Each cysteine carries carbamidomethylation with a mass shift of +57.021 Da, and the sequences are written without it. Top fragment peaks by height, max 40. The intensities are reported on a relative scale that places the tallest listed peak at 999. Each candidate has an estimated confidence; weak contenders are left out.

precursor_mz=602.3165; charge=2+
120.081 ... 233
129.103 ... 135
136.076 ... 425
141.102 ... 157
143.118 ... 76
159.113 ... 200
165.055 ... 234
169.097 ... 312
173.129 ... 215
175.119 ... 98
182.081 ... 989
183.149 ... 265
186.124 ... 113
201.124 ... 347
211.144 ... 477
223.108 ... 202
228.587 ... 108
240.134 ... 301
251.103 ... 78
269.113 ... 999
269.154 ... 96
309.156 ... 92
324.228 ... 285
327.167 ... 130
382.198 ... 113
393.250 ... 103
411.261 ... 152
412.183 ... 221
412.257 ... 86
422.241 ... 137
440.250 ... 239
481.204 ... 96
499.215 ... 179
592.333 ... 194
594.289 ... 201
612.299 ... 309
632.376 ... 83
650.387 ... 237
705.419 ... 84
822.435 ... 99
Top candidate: GDPAASLPIISY
Match confidence: 99%
Other contenders: nothing close
PTMs: none
Molecular formula: C55H86N12O18
Calculated mass: 1202.6183 Da
Precursor mass error: +0.1 ppm
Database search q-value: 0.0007
Protein: Centrosomal protein of 44 kDa (CEP44, Q9C0F1)
Location: 34-45
Measured neutral mass: 1202.618 Da
Residues whose order the peaks leave open: G1-A5, P8-I9
Assigned peaks: 136.076 is immonium Y | 141.102 is internal PA-CO | 169.097 is internal PA | 173.129 is internal SL-CO | 182.081 is y1 | 183.149 is internal LP-CO | 201.124 is internal SL | 211.144 is internal LP | 240.134 is internal PAA | 251.103 is y2-H2O | 269.113 is y2 | 324.228 is internal LPI | 327.167 is internal PAAS | 382.198 is y3 | 411.261 is internal SLPI | 412.183 is b5 | 440.250 is internal PAASL | 481.204 is b6-H2O | 499.215 is b6 | 592.333 is y5 | 594.289 is b7-H2O | 612.299 is b7 | 705.419 is y6 | 822.435 is b9

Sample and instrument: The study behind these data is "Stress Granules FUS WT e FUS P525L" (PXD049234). The sample was prepared from Homo sapiens. Experimental condition: material: stress granule immunoprecipitate; genotype: FUS P525L; treatment: anti-GFP pull-down (GFP-G3BP1); stress: sodium arsenite 0.5 mM. The digest was prepared with trypsin. Acquired on Orbitrap Exploris 480 with HCD.